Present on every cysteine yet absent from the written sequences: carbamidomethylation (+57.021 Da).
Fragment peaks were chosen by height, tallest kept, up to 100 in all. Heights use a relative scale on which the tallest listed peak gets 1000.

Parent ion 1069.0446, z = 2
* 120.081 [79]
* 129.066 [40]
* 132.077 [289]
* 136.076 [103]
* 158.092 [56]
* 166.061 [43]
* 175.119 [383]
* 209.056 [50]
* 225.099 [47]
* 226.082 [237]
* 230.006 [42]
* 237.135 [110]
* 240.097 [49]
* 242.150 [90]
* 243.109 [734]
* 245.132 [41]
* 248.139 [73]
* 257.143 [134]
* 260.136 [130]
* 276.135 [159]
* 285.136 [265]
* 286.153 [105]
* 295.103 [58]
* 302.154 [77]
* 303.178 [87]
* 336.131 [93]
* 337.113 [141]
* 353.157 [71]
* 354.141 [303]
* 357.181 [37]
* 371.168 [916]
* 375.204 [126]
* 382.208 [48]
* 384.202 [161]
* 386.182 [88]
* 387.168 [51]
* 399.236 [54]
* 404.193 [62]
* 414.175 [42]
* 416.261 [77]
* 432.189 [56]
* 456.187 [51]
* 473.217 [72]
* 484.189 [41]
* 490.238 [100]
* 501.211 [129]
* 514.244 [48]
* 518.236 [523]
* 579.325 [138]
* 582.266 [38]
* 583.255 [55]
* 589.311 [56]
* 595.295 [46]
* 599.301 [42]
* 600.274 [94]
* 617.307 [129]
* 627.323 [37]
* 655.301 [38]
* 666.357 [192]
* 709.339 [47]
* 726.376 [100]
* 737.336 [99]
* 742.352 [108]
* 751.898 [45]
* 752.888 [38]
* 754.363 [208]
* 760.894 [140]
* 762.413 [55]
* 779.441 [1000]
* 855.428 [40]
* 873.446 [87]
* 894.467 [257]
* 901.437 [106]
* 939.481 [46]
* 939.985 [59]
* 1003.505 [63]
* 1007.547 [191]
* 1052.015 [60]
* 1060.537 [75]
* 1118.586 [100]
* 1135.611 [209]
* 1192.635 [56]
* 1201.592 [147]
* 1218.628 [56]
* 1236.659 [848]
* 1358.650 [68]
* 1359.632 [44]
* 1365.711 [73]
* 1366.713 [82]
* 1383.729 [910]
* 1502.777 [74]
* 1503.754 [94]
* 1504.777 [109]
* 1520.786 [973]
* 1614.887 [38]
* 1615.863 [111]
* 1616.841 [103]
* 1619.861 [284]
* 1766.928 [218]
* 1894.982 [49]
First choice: NQQFVHFTQLDLSYLQR [99%]
Formula: C97H145N27O28
Monoisotopic mass: 2136.0752 Da
Mass error: -0.3 ppm
Cleavages seen: 15 of 16
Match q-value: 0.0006
Protein's organism: Homo sapiens
Peptide ends: one end was not made by the enzyme
Order taken from the database: N1-Q2
Annotation: 779.441 (y6), 1520.786 (y12), 371.168 (b3), 1383.729 (y11), 1236.659 (y10), 243.109 (b2), 518.236 (b4), 175.119 (y1), 354.141 (b3-NH3), 1619.861 (y13), 285.136 (internal-HF), 894.467 (y7), 226.082 (b2-NH3), 1766.928 (y14), 1135.611 (y9), 754.363 (b6), 666.357 (y5), 1007.547 (y8), 384.202 (internal-FVH), 276.135 (internal-QF), 760.894 (y12²⁺), 579.325 (y4), 501.211 (b4-NH3), 617.307 (b5), 375.204 (internal-QFV), 237.135 (internal-VH), 901.437 (b7), 286.153 (y2-NH3), 136.076 (Imm-Y), 490.238 (a4), 1118.586 (y9-NH3), 737.336 (b6-NH3), 600.274 (b5-NH3), 1503.754 (y12-NH3), 242.150 (internal-QL), 386.182 (internal-HFT), 303.178 (y2), 1366.713 (y11-H2O iso1), 120.081 (Imm-F), 416.261 (y3), 1060.537 (precursor-NH3²⁺), 1502.777 (y12-H2O), 248.139 (internal-QF-CO), 1365.711 (y11-H2O), 353.157 (b3-H2O), 1358.650 (b11), 1003.505 (y16-NH3²⁺), 404.193 (internal-QQF), 939.985 (y15-NH3²⁺ iso1), 589.311 (a5), 158.092 (y1-NH3), 762.413 (y6-NH3), 399.236 (y3-NH3), 1894.982 (y15), 514.244 (internal-HFTQ), 225.099 (b2-H2O), 939.481 (y15-NH3²⁺), 751.898 (y12-H2O²⁺)

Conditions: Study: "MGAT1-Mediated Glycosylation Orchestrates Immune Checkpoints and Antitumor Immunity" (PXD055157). The sample comes from Homo sapiens. Sample conditions: strain: MDA-MB-468; material: cell lysate; extract: anti-Flag immunopurification, on-bead digest. Digestion of the proteins employed trypsin. Fragment spectra were generated by HCD and measured on Q Exactive Plus.